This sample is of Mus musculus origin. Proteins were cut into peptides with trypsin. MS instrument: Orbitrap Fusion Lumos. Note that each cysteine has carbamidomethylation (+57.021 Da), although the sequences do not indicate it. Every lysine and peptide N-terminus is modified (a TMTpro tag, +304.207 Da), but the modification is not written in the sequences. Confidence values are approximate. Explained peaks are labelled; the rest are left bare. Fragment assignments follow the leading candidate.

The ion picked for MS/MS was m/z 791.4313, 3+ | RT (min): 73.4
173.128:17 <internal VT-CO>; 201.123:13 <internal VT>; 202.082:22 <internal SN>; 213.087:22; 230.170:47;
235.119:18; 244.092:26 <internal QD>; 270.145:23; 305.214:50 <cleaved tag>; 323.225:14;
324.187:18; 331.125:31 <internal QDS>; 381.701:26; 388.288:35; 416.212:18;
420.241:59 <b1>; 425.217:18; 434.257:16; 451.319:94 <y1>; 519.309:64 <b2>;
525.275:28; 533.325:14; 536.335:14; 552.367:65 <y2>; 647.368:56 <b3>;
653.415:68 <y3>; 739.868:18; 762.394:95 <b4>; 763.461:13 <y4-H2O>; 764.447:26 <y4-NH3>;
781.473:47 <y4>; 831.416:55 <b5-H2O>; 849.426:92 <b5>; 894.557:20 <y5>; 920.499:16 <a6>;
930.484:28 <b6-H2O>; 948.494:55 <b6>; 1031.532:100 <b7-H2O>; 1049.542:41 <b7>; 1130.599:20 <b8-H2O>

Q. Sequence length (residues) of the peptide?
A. A total of 16 residues.

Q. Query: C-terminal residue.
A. Residue: lysine (K).

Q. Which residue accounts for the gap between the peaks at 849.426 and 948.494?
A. Observed 99.068, residue mass 99.068, matched to valine (V).

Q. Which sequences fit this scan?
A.
- DVQDSVTVSNEIQTTK | 0.99

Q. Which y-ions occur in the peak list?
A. y1, y2, y3, y4 and y5.

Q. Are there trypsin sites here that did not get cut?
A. There are none.